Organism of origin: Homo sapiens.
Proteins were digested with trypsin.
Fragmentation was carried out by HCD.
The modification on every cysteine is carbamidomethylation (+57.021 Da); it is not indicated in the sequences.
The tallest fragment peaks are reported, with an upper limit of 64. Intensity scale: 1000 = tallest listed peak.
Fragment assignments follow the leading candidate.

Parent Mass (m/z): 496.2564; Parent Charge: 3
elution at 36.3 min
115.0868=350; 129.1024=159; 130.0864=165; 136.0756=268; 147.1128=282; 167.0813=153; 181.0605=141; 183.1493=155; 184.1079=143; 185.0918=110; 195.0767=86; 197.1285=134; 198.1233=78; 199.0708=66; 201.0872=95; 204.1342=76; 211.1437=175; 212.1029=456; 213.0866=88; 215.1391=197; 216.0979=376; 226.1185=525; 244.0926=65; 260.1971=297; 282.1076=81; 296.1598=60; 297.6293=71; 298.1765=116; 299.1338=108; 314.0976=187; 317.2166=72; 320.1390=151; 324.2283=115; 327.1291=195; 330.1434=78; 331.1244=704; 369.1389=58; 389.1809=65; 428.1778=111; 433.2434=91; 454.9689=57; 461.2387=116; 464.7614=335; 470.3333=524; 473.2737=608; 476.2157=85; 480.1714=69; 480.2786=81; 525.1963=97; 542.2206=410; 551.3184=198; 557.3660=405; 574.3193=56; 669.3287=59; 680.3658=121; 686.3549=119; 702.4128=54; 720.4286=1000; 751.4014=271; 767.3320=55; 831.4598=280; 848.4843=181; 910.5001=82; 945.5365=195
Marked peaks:
  147.1128 y1 +K
  260.1971 y2 +I
  470.3333 y4 +PI
  557.3660 y5 +S
  720.4286 y6 +Y
  848.4843 y7 +Q
  945.5365 y8 +P
  473.2737 y8 2+
  216.0979 b2 +SQ
  331.1244 b3 +D
  428.1778 b4 +P
  542.2206 b5 +N
  767.3320 b7 +PQ
  129.1024 y1-H2O
  130.0864 y1-NH3
  702.4128 y6-H2O
  831.4598 y7-NH3
  464.7614 y8-NH3 2+
  199.0708 b2-NH3
  314.0976 b3-NH3
  525.1963 b5-NH3
  167.0813 SP-H2O internal
  183.1493 PI-CO internal
  184.1079 PN-CO internal
  185.0918 SP internal
  198.1233 PQ-CO internal
  211.1437 PI internal
  212.1029 PN internal
  213.0866 DP internal
  226.1185 PQ internal
  244.0926 QD internal
  298.1765 SPI internal
  324.2283 PII internal
  327.1291 DPN internal
  389.1809 PQY internal
  461.2387 YSPI internal
  476.2157 PQYS internal
  686.3549 PQYSPI internal
  136.0756 Imm-Y
Proposed peptide: SQDPNPQYSPIIK, 99%
Mods: none | Formula: C66H103N17O22 | Calculated monoisotopic mass: 1485.7464 Da | Share of listed intensity explained: 77% | Bonds covered: 10 of 12 | Source protein: SH2 domain-containing protein 2A (SH2D2A, Q9NP31) | Position in protein: 209-221 | Protein's organism: Homo sapiens